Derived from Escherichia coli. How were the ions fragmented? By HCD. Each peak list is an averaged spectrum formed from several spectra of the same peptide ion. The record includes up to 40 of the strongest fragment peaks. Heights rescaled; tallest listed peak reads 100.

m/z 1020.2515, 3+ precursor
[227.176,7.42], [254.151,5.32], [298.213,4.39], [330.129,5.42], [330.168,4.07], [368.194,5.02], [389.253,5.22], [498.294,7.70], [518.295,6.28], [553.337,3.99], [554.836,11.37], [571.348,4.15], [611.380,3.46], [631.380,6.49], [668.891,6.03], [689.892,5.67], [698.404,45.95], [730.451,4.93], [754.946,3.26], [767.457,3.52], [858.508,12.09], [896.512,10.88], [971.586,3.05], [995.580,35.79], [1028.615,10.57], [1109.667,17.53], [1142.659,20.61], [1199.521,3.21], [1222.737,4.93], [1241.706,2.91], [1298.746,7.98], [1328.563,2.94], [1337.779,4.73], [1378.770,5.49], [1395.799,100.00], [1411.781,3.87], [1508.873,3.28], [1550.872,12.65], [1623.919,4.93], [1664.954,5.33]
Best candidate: VETLKPDIVIIDVDIPGVNGIQVLETLR
Confidence: 99%
Formula: C138H236N34O43; Share of listed intensity explained: 87%; Bonds covered: 19 of 27; Source protein: DNA-binding transcriptional activator EvgA (evgA, P0ACZ4); Protein's organism: Escherichia coli
Marked peaks:
y13+ 1395.80
y13++ 698.40
b9+ 995.58
y10+ 1142.66
b14+ 1550.87
y7+ 858.51
b10++ 554.84
b8+ 896.51
y9+ 1028.62
y12+ 1298.75
b9++ 498.29
int. II 227.18
y5+ 631.38
y4+ 518.30
b12++ 668.89
y13-NH3++ 689.89
y13-NH3+ 1378.77
int. DVD 330.13
int. PGV 254.15
y3+ 389.25
int. PGVN 368.19
y15+ 1623.92
y6+ 730.45
b5+ 571.35
b3+ 330.17
b5-H2O+ 553.34
b11++ 611.38
y14+ 1508.87
y14++ 754.95
y8+ 971.59